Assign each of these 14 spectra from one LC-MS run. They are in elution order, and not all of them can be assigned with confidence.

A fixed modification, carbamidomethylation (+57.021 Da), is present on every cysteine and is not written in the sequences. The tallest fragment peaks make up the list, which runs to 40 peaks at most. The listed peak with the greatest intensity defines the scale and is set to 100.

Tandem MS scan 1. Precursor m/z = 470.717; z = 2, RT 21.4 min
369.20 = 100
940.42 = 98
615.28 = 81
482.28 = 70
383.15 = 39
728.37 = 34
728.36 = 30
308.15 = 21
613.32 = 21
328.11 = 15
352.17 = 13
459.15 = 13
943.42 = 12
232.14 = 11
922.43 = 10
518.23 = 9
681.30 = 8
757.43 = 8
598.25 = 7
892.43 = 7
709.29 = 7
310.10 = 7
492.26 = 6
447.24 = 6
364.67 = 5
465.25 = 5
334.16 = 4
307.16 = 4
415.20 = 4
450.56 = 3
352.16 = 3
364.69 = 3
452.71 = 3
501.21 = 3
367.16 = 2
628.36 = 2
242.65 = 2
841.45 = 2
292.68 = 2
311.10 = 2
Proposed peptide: [Gln->pyro-Glu]-QTDMLHGR (0.99)
PTMs: cyclisation to pyroglutamate on the N-terminus | Formula: C38H61N13O13S | Bonds covered: 6 of 7 | Protein: Phenylalanine-4-hydroxylase (phhA, Q9A7V7) | Position in protein: 42-49 | Organism: Caulobacter vibrioides | Observed mass: 939.419 Da
Interpreted peaks: y2 232.14 | y5^2 307.16 | b3-18 310.10 | b3 328.11 | y3-17 352.17 | y6^2 364.67 | y3 369.20 | y7^2 415.20 | b4 459.15 | y4-17 465.25 | y4 482.28 | y5 613.32 | b6 709.29 | y6 728.36 | precursor 940.42

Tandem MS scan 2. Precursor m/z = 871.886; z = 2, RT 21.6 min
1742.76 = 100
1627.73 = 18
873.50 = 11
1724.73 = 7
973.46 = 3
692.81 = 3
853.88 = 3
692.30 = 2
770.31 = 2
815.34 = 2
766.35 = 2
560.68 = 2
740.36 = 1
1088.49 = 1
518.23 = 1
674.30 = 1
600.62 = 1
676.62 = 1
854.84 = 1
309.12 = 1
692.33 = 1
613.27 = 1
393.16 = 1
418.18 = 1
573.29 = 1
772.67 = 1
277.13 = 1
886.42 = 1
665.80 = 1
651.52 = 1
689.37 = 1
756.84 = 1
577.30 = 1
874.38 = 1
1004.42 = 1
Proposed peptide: DPFGTHDSFGAHNNAR (0.90)
PTMs: none | Formula: C74H103N25O25 | Bonds covered: 7 of 15 | Protein: Lysine--tRNA ligase (lysS, B8GXH3) | Position in protein: 142-157 | Organism: Caulobacter vibrioides | Observed mass: 1741.757 Da
Interpreted peaks: b5 518.23 | y11^2 613.27 | b13^2 692.30 | y14-18^2 756.84 | b7 770.31 | y8 886.42 | y9 973.46 | b9 1004.42 | y10 1088.49 | y15 1627.73 | precursor 1742.76

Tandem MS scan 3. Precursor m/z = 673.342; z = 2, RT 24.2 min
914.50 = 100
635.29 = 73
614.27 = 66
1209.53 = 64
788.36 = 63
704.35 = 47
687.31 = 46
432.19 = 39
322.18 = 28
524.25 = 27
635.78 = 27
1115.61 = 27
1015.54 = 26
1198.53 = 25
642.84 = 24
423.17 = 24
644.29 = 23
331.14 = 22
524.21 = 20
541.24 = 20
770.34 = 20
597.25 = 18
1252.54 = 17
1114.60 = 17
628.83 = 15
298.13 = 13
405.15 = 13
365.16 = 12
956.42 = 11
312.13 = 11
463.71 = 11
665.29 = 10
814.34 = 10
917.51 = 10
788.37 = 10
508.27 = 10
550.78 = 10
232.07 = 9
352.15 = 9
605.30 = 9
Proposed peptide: ACVTPISGVGEQK (0.90)
PTMs: only the fixed ones | Formula: C56H96N16O20S | Bonds covered: 4 of 12 | Protein: Membrane-bound aldehyde dehydrogenase iron-sulfur protein (CCNA_02353, A0A0H3CAF9) | Position in protein: 58-70 | Organism: Caulobacter vibrioides | Observed mass: 1344.669 Da
Interpreted peaks: b3 331.14 | b4 432.19 | y10^2 508.27 | y7 704.35 | y9 914.50 | y10 1015.54 | y11 1114.60

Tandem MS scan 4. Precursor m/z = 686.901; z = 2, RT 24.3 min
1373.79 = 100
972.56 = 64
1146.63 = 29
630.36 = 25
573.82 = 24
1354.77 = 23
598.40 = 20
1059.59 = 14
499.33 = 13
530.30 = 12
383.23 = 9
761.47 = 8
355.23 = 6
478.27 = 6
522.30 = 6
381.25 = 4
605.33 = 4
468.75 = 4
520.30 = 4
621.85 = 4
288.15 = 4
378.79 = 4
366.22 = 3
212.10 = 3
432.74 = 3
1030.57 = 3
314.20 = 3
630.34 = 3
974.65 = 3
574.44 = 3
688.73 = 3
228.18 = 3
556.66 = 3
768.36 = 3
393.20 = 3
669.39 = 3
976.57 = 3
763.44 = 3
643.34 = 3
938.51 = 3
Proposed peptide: ILSSPNYVRPVK (0.99)
PTMs: none | Formula: C63H105N17O17 | Bonds covered: 8 of 11 | Protein: Cytochrome P450 family protein (CCNA_03092, A0A0H3CCC4) | Position in protein: 75-86 | Organism: Caulobacter vibrioides | Observed mass: 1371.787 Da
Interpreted peaks: b4-18 383.23 | y8-17^2 478.27 | y4 499.33 | y9^2 530.30 | y10^2 573.82 | y5 598.40 | b11-17^2 605.33 | y11-17^2 621.85 | int. PNYVR 630.34 | y11^2 630.36 | y6 761.47 | y8 972.56 | b9 1030.57 | y9 1059.59 | y10 1146.63

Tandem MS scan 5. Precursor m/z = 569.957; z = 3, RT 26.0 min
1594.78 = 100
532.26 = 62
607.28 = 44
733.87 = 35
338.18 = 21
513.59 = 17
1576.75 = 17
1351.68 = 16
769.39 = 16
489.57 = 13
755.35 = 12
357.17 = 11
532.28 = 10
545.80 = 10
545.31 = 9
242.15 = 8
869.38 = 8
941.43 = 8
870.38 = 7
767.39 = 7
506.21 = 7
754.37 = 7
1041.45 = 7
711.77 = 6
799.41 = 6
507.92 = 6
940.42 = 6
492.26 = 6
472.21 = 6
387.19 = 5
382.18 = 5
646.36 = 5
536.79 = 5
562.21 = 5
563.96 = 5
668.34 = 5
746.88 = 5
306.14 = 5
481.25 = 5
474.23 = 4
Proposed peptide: IGADFDKSVESIRDR (0.99)
PTMs: none | Formula: C72H118N22O26 | Bonds covered: 8 of 14 | Protein: Elongation factor G (fusA, B8H414) | Position in protein: 140-154 | Organism: Caulobacter vibrioides | Observed mass: 1706.849 Da
Interpreted peaks: b3 242.15 | b4 357.17 | y8^2 481.25 | y14^3 532.26 | y9-17^2 536.79 | y9^2 545.31 | precursor-18^3 563.96 | y5 646.36 | y12^2 733.87 | b14^2 767.39 | y13^2 769.39 | y11 1351.68 | y14-18 1576.75 | y14 1594.78
Another precursor seems to contribute: VTADFPGDYR/2 at m/z 570.77, with y2 338.18 | b4 387.19 | y5 607.28 | y7 869.38 | y8 940.42 | y9 1041.45

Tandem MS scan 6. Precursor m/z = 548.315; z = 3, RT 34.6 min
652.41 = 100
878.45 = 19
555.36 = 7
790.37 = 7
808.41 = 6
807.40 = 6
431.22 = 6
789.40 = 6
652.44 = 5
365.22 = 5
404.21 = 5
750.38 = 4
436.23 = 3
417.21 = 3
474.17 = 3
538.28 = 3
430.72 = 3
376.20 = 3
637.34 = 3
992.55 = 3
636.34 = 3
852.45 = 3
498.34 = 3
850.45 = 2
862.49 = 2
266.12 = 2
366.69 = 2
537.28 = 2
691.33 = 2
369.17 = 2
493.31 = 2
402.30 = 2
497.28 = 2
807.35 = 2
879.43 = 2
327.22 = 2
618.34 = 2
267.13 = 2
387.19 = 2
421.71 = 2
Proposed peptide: AGHAVTVNGAIPGPLIR (0.99)
PTMs: none | Formula: C73H123N23O20 | Bonds covered: 9 of 16 | Protein: Multicopper oxidase PcoA (CCNA_01015, A0A0H3C598) | Position in protein: 59-75 | Organism: Caulobacter vibrioides | Observed mass: 1641.923 Da
Interpreted peaks: int. IPGP 365.22 | b8-18^2 366.69 | b9^2 404.21 | b10-18^2 430.72 | b10-17^2 431.22 | b5 436.23 | y4 498.34 | b6 537.28 | y5 555.36 | b7-18 618.34 | b7 636.34 | y6 652.41 | b8 750.38 | b9-18 789.40 | b9-17 790.37 | b9 807.40 | a10 850.45 | b10 878.45

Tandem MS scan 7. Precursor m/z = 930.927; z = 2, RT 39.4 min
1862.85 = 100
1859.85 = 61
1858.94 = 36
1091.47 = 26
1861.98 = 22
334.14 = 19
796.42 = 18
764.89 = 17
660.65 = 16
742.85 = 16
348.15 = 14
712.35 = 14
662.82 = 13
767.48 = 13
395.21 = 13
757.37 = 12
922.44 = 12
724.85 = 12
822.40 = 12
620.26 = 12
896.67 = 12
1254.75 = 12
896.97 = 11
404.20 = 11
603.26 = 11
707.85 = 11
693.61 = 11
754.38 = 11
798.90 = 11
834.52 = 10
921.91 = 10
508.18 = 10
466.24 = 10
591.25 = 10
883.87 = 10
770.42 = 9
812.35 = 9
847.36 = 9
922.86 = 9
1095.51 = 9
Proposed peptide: FDAFGATGGSAGGSAIDGFR (0.60)
Observed mass: 1859.839 Da
Interpreted peaks: b3 334.14 | b6-18 591.25 | y8 822.40 | precursor-18^2 921.91

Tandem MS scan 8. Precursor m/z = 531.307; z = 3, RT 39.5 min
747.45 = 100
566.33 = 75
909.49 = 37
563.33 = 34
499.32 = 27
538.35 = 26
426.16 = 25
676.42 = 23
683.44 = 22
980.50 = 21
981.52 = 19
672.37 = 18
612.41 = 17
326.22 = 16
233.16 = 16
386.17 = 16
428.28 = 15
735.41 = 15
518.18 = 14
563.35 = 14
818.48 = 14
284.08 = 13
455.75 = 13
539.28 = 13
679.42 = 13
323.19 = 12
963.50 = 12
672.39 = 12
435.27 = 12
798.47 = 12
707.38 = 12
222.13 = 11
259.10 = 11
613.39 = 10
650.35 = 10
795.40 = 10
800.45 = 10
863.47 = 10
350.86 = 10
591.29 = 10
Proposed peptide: AGRPALLDDAIAPALK (0.90)
PTMs: none | Formula: C71H122N20O21 | Bonds covered: 7 of 15 | Protein: NrtR DNA-binding winged helix domain-containing protein (CCNA_01517, A0A0H3C851) | Position in protein: 151-166 | Organism: Caulobacter vibrioides | Observed mass: 1590.899 Da
Interpreted peaks: y4 428.28 | y5 499.32 | b6 566.33 | b7 679.42 | y7 683.44 | y8 798.47 | b10 980.50

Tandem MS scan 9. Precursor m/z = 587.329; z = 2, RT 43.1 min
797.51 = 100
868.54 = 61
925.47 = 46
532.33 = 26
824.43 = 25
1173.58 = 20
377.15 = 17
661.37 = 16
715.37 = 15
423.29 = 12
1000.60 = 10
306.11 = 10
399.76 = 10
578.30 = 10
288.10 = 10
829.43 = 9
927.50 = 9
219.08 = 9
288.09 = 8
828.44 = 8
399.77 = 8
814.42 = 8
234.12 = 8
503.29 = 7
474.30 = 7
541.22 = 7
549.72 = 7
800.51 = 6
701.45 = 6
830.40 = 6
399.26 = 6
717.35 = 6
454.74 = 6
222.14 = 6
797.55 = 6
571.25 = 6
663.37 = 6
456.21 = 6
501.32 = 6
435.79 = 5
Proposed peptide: SSMAPLIVLDK (0.90)
PTMs: none | Formula: C52H92N12O16S | Bonds covered: 3 of 10 | Protein: Glutathione hydrolase proenzyme (CCNA_00565, A0A0H3C5S0) | Position in protein: 462-472 | Organism: Caulobacter vibrioides | Observed mass: 1172.643 Da
Interpreted peaks: b3-18 288.10 | b3 306.11 | b4 377.15 | y7^2 399.26 | int. PLIV 423.29 | y4 474.30 | y7 797.51 | y8 868.54

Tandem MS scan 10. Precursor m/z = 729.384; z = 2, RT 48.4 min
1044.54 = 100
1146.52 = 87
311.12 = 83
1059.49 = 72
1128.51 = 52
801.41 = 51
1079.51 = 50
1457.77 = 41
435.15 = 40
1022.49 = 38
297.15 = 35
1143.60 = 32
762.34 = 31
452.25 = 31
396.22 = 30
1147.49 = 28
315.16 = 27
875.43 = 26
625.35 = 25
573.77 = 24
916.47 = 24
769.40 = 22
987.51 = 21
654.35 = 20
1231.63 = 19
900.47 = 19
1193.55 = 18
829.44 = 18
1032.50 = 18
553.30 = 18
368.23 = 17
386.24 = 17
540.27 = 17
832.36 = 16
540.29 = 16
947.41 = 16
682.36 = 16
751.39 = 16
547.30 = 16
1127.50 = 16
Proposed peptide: AGVSVGSVFTTFASK (0.99)
PTMs: none | Formula: C66H104N16O21 | Bonds covered: 8 of 14 | Protein: TetR family transcriptional regulator (CCNA_00770, A0A0H3C5I9) | Position in protein: 40-54 | Organism: Caulobacter vibrioides | Observed mass: 1456.753 Da
Interpreted peaks: b4-18 297.15 | b4 315.16 | b5-18 396.22 | y4 452.25 | b7-18 540.27 | y5 553.30 | y6 654.35 | y7 801.41 | y8 900.47 | y9 987.51 | y10 1044.54 | y11 1143.60 | precursor 1457.77

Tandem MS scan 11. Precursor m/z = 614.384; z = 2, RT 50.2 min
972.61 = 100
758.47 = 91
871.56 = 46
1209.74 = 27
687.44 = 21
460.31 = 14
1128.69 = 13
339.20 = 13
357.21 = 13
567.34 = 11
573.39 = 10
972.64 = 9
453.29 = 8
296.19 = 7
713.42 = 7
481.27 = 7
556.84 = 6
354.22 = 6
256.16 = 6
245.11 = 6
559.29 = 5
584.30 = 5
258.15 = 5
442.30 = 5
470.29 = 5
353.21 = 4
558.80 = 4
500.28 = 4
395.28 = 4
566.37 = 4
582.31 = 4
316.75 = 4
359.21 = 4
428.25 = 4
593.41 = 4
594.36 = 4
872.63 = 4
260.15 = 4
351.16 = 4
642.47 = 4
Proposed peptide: VGVTIANLSILK (0.99)
PTMs: none | Formula: C56H102N14O16 | Bonds covered: 7 of 11 | Protein: Cro/CI-family transcriptional regulator (CCNA_00149, A0A0H3C636) | Position in protein: 25-36 | Organism: Caulobacter vibrioides | Observed mass: 1226.753 Da
Interpreted peaks: b4-18 339.20 | b4 357.21 | int. NLSI 428.25 | y4-18 442.30 | y4 460.31 | b5 470.29 | y5 573.39 | y6 687.44 | y7 758.47 | y8 871.56 | y9 972.61 | y11 1128.69

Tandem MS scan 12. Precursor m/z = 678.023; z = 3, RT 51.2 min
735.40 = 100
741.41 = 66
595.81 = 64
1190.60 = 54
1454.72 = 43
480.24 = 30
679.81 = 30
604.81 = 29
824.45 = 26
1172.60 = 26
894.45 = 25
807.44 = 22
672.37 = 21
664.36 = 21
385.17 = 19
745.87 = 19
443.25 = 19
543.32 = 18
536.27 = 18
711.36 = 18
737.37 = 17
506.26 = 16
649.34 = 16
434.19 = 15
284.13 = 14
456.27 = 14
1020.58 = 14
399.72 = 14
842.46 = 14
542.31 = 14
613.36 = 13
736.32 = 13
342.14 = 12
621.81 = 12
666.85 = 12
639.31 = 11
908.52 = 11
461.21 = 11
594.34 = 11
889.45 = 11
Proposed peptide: LLDTVQATPADTAAALFGEK (0.90)
PTMs: none | Formula: C90H146N22O31 | Bonds covered: 7 of 19 | Protein: Acetyltransferase (CCNA_00407, A0A0H3C5T4) | Position in protein: 29-48 | Organism: Caulobacter vibrioides | Observed mass: 2031.047 Da
Interpreted peaks: int. PAD 284.13 | b4 443.25 | y4 480.24 | b5 542.31 | y12^2 595.81 | y6 664.36 | y7 735.40 | y15-17^2 737.37 | b7 741.41 | y15^2 745.87 | b8-18 824.45 | b8 842.46 | y18-18^2 894.45 | y12-18 1172.60 | y12 1190.60

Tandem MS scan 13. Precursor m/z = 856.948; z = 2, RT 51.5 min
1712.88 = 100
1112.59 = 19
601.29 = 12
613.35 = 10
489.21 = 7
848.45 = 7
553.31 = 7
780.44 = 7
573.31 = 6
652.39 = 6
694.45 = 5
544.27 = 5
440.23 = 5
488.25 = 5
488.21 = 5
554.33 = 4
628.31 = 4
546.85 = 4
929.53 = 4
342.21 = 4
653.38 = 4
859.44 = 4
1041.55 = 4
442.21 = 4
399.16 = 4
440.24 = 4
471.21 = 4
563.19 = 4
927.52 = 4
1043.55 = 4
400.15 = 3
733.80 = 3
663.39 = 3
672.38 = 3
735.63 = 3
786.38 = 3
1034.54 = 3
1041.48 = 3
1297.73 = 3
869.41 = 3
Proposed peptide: [Gln->pyro-Glu]-QFGTAIANFQVLQHR (0.99)
PTMs: cyclisation to pyroglutamate on the N-terminus | Formula: C78H117N23O21 | Bonds covered: 8 of 14 | Protein: Acyl-CoA dehydrogenase, short-chain specific (CCNA_01369, A0A0H3C7X5) | Position in protein: 266-280 | Organism: Caulobacter vibrioides | Observed mass: 1711.881 Da
Interpreted peaks: b4-18 399.16 | b4-17 400.15 | y3 440.24 | b5 488.21 | y4 553.31 | a6 573.31 | b6 601.29 | y10^2 613.35 | y5 652.39 | y6 780.44 | b8 786.38 | y7 927.52 | y8 1041.55 | y9 1112.59 | precursor 1712.88

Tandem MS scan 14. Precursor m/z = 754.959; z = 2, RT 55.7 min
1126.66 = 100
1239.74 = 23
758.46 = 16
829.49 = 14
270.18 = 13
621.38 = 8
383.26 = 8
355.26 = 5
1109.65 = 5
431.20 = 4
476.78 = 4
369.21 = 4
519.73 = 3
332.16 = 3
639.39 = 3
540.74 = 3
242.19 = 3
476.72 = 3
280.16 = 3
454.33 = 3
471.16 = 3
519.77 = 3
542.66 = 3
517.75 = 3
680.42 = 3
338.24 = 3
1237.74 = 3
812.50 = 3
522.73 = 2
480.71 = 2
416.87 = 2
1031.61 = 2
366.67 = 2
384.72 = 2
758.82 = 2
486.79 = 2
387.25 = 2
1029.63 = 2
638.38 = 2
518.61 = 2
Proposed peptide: LGVIPTVAPYLLPR (0.90)
PTMs: none | Formula: C73H121N17O17 | Bonds covered: 5 of 13 | Protein: LysR-family transcriptional regulator (CCNA_03811, A0A0H3CCL0) | Position in protein: 98-111 | Organism: Caulobacter vibrioides | Observed mass: 1507.903 Da
Interpreted peaks: a3 242.19 | b3 270.18 | int. PTVA 369.21 | b4 383.26 | b7 680.42 | y6 758.46 | y7 829.49 | y10-17 1109.65 | y10 1126.66 | b12 1237.74 | y11 1239.74

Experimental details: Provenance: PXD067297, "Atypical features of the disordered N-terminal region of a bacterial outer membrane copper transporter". The origin of the sample is Caulobacter vibrioides NA1000. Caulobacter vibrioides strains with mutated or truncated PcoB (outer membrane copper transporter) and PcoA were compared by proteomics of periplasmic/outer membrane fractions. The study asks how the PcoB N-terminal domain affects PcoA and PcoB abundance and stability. The sample: strain: NA1000; medium: PYE. The digesting enzyme was trypsin. MS instrument: timsTOF Pro.